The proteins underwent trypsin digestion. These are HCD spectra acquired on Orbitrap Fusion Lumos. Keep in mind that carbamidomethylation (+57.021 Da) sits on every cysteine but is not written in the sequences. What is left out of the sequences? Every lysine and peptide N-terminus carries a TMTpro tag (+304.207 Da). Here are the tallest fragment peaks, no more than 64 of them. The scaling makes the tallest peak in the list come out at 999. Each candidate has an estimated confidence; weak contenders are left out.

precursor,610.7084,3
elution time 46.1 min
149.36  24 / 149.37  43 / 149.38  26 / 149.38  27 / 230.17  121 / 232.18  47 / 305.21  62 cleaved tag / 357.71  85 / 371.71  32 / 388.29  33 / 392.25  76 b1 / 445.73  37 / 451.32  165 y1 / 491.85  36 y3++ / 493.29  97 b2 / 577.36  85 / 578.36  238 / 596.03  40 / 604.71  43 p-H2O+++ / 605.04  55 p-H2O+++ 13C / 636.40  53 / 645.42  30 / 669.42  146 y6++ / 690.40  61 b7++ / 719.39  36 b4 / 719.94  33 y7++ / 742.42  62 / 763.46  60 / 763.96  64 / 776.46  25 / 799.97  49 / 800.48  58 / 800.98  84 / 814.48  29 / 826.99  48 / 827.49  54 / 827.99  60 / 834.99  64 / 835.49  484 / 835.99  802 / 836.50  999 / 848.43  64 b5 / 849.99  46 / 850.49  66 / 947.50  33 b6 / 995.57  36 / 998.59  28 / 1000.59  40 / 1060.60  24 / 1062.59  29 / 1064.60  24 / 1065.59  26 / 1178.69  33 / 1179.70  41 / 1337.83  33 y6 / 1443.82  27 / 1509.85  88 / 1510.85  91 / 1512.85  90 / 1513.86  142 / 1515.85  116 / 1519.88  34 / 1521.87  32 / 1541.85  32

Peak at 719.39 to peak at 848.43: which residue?
Measured gap 129.04 versus residue mass 129.04: a match to glutamate (E).

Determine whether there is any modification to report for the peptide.
None to report.

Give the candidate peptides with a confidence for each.
STPEEVKK [confident]